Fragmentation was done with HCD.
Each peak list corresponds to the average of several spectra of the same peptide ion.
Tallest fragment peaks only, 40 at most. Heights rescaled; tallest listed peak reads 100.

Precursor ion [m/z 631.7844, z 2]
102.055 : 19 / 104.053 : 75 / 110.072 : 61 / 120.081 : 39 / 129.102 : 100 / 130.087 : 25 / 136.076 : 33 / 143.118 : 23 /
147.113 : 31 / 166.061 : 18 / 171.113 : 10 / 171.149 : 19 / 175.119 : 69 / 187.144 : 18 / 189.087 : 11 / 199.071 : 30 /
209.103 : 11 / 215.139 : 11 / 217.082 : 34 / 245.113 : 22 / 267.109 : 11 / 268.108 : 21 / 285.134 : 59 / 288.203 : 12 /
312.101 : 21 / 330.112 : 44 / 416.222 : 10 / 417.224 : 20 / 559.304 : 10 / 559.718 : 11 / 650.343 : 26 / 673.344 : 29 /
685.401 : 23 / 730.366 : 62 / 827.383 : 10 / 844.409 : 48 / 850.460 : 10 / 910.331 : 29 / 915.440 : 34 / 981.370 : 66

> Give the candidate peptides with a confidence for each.
ESMANGGGPACLR [confident]

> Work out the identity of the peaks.
102.06 a1; 104.05 imm. M; 175.12 y1; 189.09 a2; 199.07 b2-H2O; 217.08 b2; 288.20 y2; 330.11 b3-H2O; 559.30 y5; 673.34 y7; 730.37 y8; 827.38 y9-NH3; 844.41 y9; 915.44 y10

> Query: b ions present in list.
b2.